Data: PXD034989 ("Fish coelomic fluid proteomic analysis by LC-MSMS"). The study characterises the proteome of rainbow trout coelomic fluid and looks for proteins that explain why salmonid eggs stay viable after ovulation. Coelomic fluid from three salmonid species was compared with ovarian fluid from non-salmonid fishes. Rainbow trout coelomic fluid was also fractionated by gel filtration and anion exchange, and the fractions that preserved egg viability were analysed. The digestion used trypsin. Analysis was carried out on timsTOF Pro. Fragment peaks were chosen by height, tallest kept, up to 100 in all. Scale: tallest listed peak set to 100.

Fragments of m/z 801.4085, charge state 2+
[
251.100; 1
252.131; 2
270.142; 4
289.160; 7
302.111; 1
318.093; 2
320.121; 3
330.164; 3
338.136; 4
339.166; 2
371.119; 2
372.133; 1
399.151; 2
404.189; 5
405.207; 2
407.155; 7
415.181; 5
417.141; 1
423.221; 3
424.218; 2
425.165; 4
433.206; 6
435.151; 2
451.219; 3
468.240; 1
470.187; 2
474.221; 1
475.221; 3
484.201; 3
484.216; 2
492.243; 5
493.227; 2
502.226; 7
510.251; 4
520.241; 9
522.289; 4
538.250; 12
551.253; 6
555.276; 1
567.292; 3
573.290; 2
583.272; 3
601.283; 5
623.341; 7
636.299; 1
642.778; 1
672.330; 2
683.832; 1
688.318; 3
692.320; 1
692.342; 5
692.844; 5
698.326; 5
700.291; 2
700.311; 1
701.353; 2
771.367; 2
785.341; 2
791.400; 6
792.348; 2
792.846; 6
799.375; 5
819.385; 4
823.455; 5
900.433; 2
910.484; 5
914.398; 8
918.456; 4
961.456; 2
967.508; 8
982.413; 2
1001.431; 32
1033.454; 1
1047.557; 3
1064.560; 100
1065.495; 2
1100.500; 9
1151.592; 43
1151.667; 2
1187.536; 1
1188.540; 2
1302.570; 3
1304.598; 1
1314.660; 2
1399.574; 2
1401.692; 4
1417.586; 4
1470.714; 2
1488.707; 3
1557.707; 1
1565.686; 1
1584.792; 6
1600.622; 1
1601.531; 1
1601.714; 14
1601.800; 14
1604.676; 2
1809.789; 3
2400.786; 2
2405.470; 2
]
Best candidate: LSSYSPGSSITFEVK 0.99
Mods: none
Mass error: +2.5 ppm
Share of listed intensity explained: 51%
Precursor neutral mass: 1600.802 Da
Order not fixed by the main ion series: S9-I10, F12-K15
Fragment matches: 251.100 internal SY; 270.142 b3-H2O; 320.121 internal SSY-H2O; 338.136 internal SSY; 423.221 a4; 425.165 internal SSYS; 433.206 b4-H2O; 451.219 b4; 520.241 b5-H2O; 522.289 y4; 538.250 b5; 567.292 y11-H2O++; 623.341 y5; 692.320 b7; 692.342 y13-H2O++; 692.844 y13-NH3++; 701.353 y13++; 823.455 y7; 910.484 y8; 961.456 b10-H2O; 967.508 y9; 1064.560 y10; 1151.592 y11; 1314.660 y12; 1401.692 y13; 1470.714 y14-H2O; 1488.707 y14; 1601.800 precursor
Looks chimeric with: LADDSVSDTFFDNR/2 at m/z 801.36, with 289.160 y2; 404.189 y3; 415.181 b4; 551.253 y4; 601.283 b6; 688.318 b7; 698.326 y5; 799.375 y6; 914.398 y7; 1001.431 y8; 1100.500 y9; 1187.536 y10; 1417.586 y12